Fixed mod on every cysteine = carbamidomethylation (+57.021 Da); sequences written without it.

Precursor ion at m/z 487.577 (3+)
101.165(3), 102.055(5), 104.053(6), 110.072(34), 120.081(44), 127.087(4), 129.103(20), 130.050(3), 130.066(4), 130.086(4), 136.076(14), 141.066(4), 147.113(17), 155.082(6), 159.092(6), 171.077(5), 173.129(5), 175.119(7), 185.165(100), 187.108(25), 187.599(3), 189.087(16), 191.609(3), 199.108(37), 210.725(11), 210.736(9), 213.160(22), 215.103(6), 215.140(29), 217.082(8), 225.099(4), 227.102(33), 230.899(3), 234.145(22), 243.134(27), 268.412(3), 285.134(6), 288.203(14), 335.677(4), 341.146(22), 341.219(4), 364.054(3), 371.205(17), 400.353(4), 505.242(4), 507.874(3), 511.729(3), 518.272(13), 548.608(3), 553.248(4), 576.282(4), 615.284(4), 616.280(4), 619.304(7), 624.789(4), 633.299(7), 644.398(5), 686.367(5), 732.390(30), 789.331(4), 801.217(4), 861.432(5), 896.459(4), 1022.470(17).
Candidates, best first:
* LVPENFQDFHSK 99%
Intensity explained: 57%
Precursor neutral mass: 1459.709 Da
Order not fixed by the main ion series: L1-V2, P3-E4, N5-Q7
Peak identities: 102.055 = immonium E, 110.072 = immonium H, 120.081 = immonium F, 129.103 = y(1)-H2O, 130.086 = y(1)-NH3, 147.113 = y(1), 185.165 = a(2), 199.108 = internal PE-CO, 213.160 = b(2), 225.099 = internal HS, 227.102 = internal PE, 234.145 = y(2), 285.134 = internal FH, 341.146 = internal PEN, 371.205 = y(3), 518.272 = y(4), 615.284 = y(5)-H2O, 624.789 = y(10)^2+, 633.299 = y(5), 1022.470 = y(8)

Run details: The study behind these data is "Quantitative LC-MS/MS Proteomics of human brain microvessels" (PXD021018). Species sampled: Homo sapiens. The sample: material: brain microvessels; extract: tryptic peptides (FASP). The protease here was trypsin. Instrument: Q Exactive HF (fragmentation by HCD).